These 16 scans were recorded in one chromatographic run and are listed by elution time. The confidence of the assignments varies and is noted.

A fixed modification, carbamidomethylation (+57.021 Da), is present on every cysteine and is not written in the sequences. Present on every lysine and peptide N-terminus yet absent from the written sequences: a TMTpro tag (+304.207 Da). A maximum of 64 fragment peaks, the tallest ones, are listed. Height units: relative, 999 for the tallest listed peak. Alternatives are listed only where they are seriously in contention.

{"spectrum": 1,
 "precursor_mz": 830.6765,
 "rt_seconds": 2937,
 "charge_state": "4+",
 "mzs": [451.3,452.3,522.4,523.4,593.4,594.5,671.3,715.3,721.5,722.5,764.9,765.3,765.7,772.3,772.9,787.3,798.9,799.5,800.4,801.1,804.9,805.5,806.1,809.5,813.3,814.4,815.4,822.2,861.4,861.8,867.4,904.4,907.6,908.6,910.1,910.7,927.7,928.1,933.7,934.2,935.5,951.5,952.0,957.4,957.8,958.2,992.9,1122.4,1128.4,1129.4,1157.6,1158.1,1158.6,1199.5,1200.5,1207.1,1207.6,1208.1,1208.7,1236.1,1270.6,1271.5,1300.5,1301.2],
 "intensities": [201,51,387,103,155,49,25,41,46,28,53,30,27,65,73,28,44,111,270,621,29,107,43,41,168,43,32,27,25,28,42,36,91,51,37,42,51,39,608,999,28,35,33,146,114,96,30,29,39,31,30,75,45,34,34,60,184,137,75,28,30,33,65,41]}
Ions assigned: y1 = 451.3, y2 = 522.4, y3 = 593.4, y4 = 721.5, y6 = 907.6, y22 2+ = 1208.1, b10 2+ = 800.4, b18 2+ = 1157.6, b19 2+ = 1207.6, y1 iso1 = 452.3, y2 iso1 = 523.4, y3 iso1 = 594.5, y4 iso1 = 722.5, y6 iso1 = 908.6
Putative peptide: AKPCSSTSTAPN(deam)GDSGDAVGEQAAK, probability 75%; else anything else, probability 25%

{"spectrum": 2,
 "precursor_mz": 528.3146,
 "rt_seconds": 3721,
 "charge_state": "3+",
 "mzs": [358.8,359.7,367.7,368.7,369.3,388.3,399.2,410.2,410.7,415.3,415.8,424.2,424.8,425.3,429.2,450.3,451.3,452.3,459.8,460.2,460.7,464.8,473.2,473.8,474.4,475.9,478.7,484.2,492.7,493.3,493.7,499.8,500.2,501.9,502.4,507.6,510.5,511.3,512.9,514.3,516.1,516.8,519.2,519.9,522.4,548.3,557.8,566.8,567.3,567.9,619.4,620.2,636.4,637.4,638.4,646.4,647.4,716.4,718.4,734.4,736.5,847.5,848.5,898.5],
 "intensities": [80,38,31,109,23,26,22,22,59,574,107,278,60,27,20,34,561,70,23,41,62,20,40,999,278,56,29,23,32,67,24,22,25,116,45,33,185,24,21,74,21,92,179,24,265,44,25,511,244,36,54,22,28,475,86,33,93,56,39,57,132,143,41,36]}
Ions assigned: y1 = 451.3, y2 = 522.4, y3 = 637.4, y4 = 736.5, y4 2+ = 368.7, b2 = 548.3, b3 = 647.4, b4 = 734.4, b5 = 847.5, b5 2+ = 424.2, b6 2+ = 473.8, b8 2+ = 566.8, b5-H2O 2+ = 415.3, y1 iso1 = 452.3, y3 iso1 = 638.4, b5 iso1 = 848.5
Putative peptide: N(deam)QVSIVDAK, probability 80%; else NQ(deam)VSIVDAK, probability 20%

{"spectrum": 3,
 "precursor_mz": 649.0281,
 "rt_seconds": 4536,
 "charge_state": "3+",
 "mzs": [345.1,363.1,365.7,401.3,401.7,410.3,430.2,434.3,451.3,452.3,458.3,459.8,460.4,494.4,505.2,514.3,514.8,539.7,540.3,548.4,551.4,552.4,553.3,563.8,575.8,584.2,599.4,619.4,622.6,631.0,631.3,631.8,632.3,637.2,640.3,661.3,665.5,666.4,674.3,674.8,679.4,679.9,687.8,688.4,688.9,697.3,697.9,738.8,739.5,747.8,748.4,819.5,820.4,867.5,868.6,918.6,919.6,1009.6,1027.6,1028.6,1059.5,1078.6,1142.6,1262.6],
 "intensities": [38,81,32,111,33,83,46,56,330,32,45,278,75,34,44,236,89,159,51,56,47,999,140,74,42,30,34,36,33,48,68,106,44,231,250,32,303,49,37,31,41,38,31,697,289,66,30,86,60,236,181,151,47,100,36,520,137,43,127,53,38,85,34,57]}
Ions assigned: y1 = 451.3, y2 = 552.4, y3 = 665.5, y5 = 867.5, y6 = 1027.6, y6 2+ = 514.3, y7 2+ = 563.8, y8 2+ = 599.4, b2 = 548.4, b5 = 819.5, b5 2+ = 410.3, b6 = 918.6, b6 2+ = 459.8, b7 = 1078.6, b7 2+ = 539.7, b11 2+ = 747.8, y6-H2O = 1009.6, b9-H2O = 1262.6, b9-H2O 2+ = 631.8, b10-H2O 2+ = 688.4, b11-H2O 2+ = 738.8, a3 = 619.4, y1 iso1 = 452.3, y2 iso1 = 553.3, y3 iso1 = 666.4, b5 iso1 = 820.4, y5 iso1 = 868.6, b6 iso1 = 919.6, y6 iso1 = 1028.6
Putative peptide: GWVTAVCN(deam)SITK, probability 85%; else anything else, probability 15%

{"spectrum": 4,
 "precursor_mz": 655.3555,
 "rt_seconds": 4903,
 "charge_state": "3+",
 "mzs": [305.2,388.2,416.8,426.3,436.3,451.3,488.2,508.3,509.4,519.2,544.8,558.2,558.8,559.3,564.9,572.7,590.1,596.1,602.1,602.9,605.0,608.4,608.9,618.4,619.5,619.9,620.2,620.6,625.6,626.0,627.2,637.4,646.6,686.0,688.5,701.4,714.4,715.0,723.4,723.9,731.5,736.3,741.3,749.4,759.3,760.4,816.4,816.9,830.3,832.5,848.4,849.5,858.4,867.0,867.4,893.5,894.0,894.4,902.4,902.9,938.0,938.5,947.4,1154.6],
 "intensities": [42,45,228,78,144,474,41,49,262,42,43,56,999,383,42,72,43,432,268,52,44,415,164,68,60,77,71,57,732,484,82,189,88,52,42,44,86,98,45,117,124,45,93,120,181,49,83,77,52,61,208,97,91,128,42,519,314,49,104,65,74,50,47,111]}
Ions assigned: y6 = 519.2, y8 = 749.4, y9 = 848.4, y10 = 947.4, b3 = 618.4, b4 = 731.5, b5 = 832.5, b5 2+ = 416.8, b7 2+ = 509.4, b8 2+ = 558.8, b9 2+ = 608.4, b11 2+ = 723.9, b13 2+ = 816.4, b14 2+ = 867.0, b15 2+ = 902.4, b16 2+ = 938.0, b15-H2O 2+ = 893.5, b11-H2O 2+ or b4-NH3 = 714.4, y9 iso1 = 849.5
Putative peptide: VVDITGQVVTEDATAAA, probability 90%

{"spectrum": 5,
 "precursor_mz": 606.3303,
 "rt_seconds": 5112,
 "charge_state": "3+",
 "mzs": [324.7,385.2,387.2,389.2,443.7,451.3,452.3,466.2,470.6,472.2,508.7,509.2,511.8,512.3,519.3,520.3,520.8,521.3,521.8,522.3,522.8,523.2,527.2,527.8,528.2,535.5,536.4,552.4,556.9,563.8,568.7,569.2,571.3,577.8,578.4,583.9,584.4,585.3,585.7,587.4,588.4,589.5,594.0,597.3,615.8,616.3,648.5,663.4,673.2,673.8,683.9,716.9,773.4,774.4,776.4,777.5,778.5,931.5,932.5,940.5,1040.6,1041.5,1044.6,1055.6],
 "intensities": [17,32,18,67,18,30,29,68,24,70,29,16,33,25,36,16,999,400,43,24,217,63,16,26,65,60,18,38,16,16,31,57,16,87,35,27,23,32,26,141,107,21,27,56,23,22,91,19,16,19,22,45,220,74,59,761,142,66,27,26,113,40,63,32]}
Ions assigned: y3 = 385.2, y5 = 587.4, y6 = 773.4, y9 = 1040.6, y9 2+ = 520.8, b2 = 535.5, b3 = 648.5, b4 = 777.5, b6 = 931.5, b7 = 1044.6, b7 2+ = 522.8, b10 2+ = 716.9, b2 iso1 = 536.4, y6 iso1 = 774.4, b4 iso1 = 778.5, b6 iso1 = 932.5, y9 iso1 = 1041.5
Putative peptide: TELEPGLWDSPLR, probability 99%

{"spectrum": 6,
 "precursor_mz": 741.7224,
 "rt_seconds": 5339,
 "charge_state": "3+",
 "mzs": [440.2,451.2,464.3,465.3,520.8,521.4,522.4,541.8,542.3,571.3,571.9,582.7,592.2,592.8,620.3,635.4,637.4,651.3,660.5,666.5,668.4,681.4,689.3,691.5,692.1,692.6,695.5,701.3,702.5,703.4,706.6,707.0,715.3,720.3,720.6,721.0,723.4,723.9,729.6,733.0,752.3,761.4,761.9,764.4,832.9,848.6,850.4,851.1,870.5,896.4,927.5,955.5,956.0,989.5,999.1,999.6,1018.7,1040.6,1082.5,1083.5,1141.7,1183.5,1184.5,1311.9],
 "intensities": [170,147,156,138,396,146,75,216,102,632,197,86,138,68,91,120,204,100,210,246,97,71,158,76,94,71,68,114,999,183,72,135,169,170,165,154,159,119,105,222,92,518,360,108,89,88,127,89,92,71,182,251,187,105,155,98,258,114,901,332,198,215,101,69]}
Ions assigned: y6 = 723.4, y7 = 870.5, y9 = 1082.5, y9 2+ = 541.8, y10 = 1183.5, y10 2+ = 592.2, y14 2+ = 761.4, b4 = 702.5, b7 = 927.5, b8 = 1040.6, b8 2+ = 520.8, b9 = 1141.7, b9 2+ = 571.3, b10 2+ = 620.3, b13 2+ = 832.9, b15 2+ = 896.4, b16 2+ = 989.5, b11-H2O 2+ or y12-H2O 2+ = 668.4, b4 iso1 = 703.4, y9 iso1 = 1083.5, y10 iso1 = 1184.5
Putative peptide: NSPVPAGITPDFYAGWAR, probability 90%

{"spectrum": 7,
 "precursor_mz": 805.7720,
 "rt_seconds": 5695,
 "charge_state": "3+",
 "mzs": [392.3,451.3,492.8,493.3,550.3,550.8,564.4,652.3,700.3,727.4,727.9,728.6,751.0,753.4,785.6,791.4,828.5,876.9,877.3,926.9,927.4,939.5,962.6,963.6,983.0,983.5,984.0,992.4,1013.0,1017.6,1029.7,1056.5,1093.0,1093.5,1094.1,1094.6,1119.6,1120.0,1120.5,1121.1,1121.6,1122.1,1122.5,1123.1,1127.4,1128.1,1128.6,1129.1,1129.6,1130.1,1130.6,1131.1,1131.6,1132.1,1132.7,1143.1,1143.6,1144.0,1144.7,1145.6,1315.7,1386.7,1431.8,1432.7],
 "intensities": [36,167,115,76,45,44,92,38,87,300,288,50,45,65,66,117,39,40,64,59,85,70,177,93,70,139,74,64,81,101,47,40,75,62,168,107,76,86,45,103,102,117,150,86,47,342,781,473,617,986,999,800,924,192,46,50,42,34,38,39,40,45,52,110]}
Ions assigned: -
Putative peptide: unassigned

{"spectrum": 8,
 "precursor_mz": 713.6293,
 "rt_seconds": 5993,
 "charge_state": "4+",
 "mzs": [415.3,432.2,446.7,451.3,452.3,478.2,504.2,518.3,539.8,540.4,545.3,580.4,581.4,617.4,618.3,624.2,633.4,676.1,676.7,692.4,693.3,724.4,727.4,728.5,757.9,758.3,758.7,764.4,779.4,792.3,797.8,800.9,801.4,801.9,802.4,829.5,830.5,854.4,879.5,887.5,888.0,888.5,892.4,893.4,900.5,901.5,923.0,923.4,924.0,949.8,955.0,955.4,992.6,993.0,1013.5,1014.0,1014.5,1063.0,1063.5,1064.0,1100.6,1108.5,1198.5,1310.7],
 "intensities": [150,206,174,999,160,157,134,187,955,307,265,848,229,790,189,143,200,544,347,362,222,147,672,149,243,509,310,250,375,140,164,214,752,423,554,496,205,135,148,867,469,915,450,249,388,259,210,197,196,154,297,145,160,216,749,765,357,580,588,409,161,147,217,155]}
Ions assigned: y1 = 451.3, y2 = 580.4, y3 = 727.4, y5 = 955.4, y5 2+ = 478.2, y11 2+ = 801.4, y13 2+ = 887.5, y14 2+ = 923.0, b2 = 518.3, b3 = 617.4, b4 = 764.4, b5 = 879.5, b11 2+ = 724.4, b14 2+ = 892.4, b16 2+ = 1014.0, b17 2+ = 1063.5, y1 iso1 = 452.3, y2 iso1 = 581.4, b3 iso1 = 618.3, y3 iso1 = 728.5
Putative peptide: NVVFDQAGDPVLSDIEVFEK and a sodium ion in place of a proton (+21.982 Da), position not fixed by the fragments, probability 90%

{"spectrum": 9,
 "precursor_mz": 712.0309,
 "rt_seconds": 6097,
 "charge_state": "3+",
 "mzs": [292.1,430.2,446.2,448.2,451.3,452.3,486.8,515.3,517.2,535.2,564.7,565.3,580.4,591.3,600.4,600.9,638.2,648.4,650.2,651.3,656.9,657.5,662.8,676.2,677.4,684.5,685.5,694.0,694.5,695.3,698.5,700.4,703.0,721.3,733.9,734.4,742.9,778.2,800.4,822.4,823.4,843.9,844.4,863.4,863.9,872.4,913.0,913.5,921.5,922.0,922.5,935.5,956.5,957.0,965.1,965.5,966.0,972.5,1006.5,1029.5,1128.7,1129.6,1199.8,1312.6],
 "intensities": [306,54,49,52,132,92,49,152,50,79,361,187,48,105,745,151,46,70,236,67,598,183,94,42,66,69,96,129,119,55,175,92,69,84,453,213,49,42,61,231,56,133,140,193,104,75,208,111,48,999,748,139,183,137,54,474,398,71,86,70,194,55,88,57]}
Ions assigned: y2 = 292.1, y4 = 448.2, y5 = 535.2, y6 = 650.2, y7 = 721.3, y8 = 822.4, y9 = 935.5, y10 = 1006.5, b5 2+ = 451.3, b6 = 972.5, b7 = 1029.5, b7 2+ = 515.3, b8 = 1128.7, b9 = 1199.8, b9 2+ = 600.4, b10 = 1312.6, b10 2+ = 656.9, b12 2+ = 742.9, b13 2+ = 800.4, b14 2+ = 844.4, b15 2+ = 872.4, b16 2+ = 922.0, b17 2+ = 965.5, y4-H2O = 430.2, y5-H2O = 517.2, b9-H2O 2+ = 591.3, b11-H2O 2+ = 698.5, b12-H2O 2+ = 733.9, b15-H2O 2+ = 863.4, b16-H2O 2+ = 913.0, b17-H2O 2+ = 956.5, y6 iso1 = 651.3, y8 iso1 = 823.4, b8 iso1 = 1129.6
Putative peptide: FNTSFAGVALTADSGVSW, probability 90%

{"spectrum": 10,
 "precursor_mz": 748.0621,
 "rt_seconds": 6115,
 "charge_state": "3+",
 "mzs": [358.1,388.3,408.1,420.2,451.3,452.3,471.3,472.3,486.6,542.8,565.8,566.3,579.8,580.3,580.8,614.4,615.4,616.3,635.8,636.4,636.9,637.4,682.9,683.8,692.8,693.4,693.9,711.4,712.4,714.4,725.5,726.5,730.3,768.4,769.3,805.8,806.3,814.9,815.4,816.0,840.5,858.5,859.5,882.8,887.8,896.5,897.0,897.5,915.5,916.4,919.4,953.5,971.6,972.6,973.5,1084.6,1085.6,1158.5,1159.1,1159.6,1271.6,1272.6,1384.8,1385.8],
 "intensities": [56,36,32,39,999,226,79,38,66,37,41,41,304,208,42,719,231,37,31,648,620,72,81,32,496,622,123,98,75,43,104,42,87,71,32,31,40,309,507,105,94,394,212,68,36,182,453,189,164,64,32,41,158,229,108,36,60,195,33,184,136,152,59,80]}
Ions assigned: y1 = 451.3, y2 = 614.4, y4 = 858.5, y5 = 971.6, y6 = 1084.6, y6 2+ = 542.8, y7 2+ = 635.8, b1 = 420.2, b4 = 711.4, b5 = 768.4, b6 = 915.5, b7 = 972.6, b8 = 1158.5, b8 2+ = 579.8, b9 = 1271.6, b10 = 1384.8, b10 2+ = 692.8, b12 2+ = 814.9, b13 2+ = 896.5, y3-H2O = 725.5, y4-H2O = 840.5, y5-H2O = 953.5, b6-H2O = 897.5, y1 iso1 = 452.3, y2 iso1 = 615.4, b5 iso1 = 769.3, y4 iso1 = 859.5, b6 iso1 = 916.4, b7 iso1 = 973.5
Putative peptide: DAGYGFGWLLDEYK, probability 99%

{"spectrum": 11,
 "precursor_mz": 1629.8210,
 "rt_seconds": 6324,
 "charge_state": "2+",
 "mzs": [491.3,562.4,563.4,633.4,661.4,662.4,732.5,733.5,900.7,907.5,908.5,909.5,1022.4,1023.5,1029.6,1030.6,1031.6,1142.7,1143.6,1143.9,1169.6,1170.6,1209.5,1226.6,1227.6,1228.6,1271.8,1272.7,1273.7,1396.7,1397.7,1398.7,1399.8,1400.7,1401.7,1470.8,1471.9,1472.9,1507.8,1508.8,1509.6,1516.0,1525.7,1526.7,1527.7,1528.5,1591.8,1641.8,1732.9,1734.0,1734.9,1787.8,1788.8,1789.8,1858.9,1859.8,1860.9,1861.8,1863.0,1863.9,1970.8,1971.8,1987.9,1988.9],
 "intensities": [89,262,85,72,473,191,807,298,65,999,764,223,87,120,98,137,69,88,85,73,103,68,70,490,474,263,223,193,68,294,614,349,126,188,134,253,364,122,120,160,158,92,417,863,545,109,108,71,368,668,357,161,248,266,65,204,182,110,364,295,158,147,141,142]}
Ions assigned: y9 = 907.5, y10 = 1022.4, y11 = 1169.6, y12 = 1226.6, y14 = 1396.7, y15 = 1525.7, y17 = 1787.8, y18 = 1858.9, b2 = 491.3, b3 = 562.4, b4 = 661.4, b5 = 732.5, b7 = 900.7, b8 = 1029.6, b9 = 1142.7, b10 = 1271.8, b11 = 1399.8, b12 = 1470.8, b14 = 1732.9, y12-NH3 = 1209.5, y15-H2O = 1507.8, y15-NH3 = 1508.8, a4 = 633.4, b3 iso1 = 563.4, b4 iso1 = 662.4, b5 iso1 = 733.5, y12 iso1 = 1227.6, b10 iso1 = 1272.7, y15-NH3 iso1 = 1509.6
Putative peptide: SVAVAPAELEQAFDEGIGFDGSAIEGFAR isolated at M+1, probability 98%

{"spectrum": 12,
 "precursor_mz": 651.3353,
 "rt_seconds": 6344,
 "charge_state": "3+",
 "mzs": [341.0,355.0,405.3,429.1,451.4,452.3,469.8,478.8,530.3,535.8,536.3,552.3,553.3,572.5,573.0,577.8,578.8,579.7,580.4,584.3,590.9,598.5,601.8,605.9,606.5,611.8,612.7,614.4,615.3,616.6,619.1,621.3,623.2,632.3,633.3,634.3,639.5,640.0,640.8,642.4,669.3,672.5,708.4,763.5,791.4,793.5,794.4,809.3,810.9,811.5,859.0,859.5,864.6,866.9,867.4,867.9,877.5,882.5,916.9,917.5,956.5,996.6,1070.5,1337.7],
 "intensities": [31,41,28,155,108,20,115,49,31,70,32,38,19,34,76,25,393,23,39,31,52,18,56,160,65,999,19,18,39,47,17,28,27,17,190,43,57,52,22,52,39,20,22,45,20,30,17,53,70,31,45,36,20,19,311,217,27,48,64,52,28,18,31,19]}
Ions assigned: y5 = 615.3, y8 = 882.5, y9 = 996.6, b3 = 708.4, b4 = 809.3, b5 = 956.5, b6 = 1070.5, b7 2+ = 584.3, b9 = 1337.7, b11 2+ = 810.9, b12 2+ = 867.4, b13 2+ = 916.9, b4-H2O = 791.4, b5-H2O 2+ = 469.8
Putative peptide: NCETFNPLGPWLVT, probability 90%

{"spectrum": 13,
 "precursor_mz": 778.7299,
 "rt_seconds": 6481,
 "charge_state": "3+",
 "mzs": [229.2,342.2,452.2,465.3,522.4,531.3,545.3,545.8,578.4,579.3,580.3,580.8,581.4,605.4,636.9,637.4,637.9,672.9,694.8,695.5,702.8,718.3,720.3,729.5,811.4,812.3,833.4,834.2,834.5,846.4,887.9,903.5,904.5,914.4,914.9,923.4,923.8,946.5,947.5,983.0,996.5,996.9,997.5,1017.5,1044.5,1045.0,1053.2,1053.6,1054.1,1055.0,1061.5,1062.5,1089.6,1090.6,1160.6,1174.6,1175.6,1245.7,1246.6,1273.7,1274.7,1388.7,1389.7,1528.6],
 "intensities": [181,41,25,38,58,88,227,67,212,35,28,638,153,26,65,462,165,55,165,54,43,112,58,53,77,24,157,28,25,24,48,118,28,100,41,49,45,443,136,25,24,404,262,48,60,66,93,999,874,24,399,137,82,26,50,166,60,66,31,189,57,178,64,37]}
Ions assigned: y2 = 229.2, y3 = 342.2, y9 = 946.5, y10 = 1061.5, y11 = 1174.6, y12 = 1245.7, b1 = 465.3, b2 = 578.4, b6 = 846.4, b7 = 903.5, b8 = 1089.6, b8 2+ = 545.3, b9 = 1160.6, b9 2+ = 580.8, b10 = 1273.7, b10 2+ = 637.4, b11 = 1388.7, b11 2+ = 694.8, b15 2+ = 887.9, b16 2+ = 923.4, b17 2+ = 996.9, b18 2+ = 1053.6, b16-H2O 2+ = 914.4, b2 iso1 = 579.3, b7 iso1 = 904.5, y9 iso1 = 947.5, y10 iso1 = 1062.5, b8 iso1 = 1090.6, y11 iso1 = 1175.6, y12 iso1 = 1246.6, b10 iso1 = 1274.7, b11 iso1 = 1389.7
Putative peptide: CLPGGGGWALDPSDSAFLPL, probability 99%

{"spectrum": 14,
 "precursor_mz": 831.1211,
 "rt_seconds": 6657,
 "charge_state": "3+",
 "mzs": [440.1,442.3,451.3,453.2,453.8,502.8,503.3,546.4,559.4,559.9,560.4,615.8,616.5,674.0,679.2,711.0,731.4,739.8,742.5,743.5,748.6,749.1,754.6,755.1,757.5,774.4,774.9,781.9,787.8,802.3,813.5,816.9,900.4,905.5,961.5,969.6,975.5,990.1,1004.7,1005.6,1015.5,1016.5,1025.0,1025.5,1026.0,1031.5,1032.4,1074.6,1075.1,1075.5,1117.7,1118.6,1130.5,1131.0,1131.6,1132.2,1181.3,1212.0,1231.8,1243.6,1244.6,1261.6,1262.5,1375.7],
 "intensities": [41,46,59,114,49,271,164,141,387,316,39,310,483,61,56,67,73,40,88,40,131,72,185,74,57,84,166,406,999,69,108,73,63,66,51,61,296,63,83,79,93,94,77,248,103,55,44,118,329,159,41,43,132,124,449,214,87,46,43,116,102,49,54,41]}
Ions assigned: y10 = 1031.5, y12 = 1261.6, b3 = 546.4, b5 = 742.5, b6 = 905.5, b7 = 1004.7, b7 2+ = 502.8, b8 = 1117.7, b8 2+ = 559.4, b9 2+ = 615.8, b12 2+ = 774.4, b17 2+ = 1025.0, b18 2+ = 1074.6, b19 2+ = 1131.6, y12-H2O = 1243.6, b5 iso1 = 743.5, y10 iso1 = 1032.4, y12-H2O iso1 = 1244.6
Putative peptide: AGIPVYVIIDDSDEEGAVLVL, probability 90%

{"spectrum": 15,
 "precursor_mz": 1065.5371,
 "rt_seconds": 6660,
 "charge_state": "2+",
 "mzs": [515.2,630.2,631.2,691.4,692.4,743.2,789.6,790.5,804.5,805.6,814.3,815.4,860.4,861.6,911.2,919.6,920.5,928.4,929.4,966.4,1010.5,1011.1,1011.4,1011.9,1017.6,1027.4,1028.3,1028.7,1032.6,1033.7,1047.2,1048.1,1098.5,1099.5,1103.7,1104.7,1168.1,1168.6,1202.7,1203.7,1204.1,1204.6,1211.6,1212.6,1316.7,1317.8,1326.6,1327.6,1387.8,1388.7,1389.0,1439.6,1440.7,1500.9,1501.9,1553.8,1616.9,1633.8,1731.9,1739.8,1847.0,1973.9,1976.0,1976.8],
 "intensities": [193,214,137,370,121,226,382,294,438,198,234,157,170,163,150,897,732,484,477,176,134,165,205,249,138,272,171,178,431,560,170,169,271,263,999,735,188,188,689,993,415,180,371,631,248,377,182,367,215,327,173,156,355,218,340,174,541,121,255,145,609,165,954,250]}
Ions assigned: y4 = 515.2, y5 = 630.2, y6 = 743.2, y7 = 814.3, y8 = 928.4, y9 = 1027.4, y10 = 1098.5, y11 = 1211.6, y12 = 1326.6, y13 = 1439.6, b3 = 691.4, b4 = 804.5, b5 = 919.6, b6 = 1032.6, b7 = 1103.7, b8 = 1202.7, b9 = 1316.7, b10 = 1387.8, b11 = 1500.9, y9-NH3 = 1010.5, b3 iso1 = 692.4, b4 iso1 = 805.6, y7 iso1 = 815.4, y9 iso1 = 1028.3, b7 iso1 = 1104.7
Putative peptide: SWLLDLAVNALDDDEH, probability 99%

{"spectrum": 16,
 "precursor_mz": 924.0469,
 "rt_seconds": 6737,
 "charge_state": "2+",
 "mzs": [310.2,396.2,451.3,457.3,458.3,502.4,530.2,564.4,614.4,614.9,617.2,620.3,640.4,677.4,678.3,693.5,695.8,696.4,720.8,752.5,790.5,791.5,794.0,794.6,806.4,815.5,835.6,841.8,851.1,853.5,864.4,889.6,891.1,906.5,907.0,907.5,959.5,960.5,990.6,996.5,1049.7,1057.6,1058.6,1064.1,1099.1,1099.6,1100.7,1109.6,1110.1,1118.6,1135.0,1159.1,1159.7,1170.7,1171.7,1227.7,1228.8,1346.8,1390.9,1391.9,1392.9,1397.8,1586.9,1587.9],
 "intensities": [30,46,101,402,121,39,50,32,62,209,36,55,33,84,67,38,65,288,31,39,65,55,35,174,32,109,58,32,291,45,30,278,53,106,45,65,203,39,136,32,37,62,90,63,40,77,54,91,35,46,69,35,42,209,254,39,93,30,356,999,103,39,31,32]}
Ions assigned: y4 = 457.3, y5 = 620.3, y6 = 677.4, y7 = 790.5, b5 = 815.5, b7 = 1057.6, b8 = 1170.7, b9 = 1227.7, b10 = 1390.9, b12 = 1586.9, y4 iso1 = 458.3, b12 iso1 = 1587.9
Putative peptide: IVAQVLELGYPVLE, probability 90%

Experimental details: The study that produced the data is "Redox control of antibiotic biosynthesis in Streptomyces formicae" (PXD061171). Taxon: Streptomyces formicae. Conditions of this sample: material: whole-cell biomass; medium: SFM agar; time: 5 days growth. Enzyme: trypsin. The peptide ions were fragmented by CID; the mass spectrometer was Orbitrap Eclipse. Fragment tolerance: 0.5 m/z.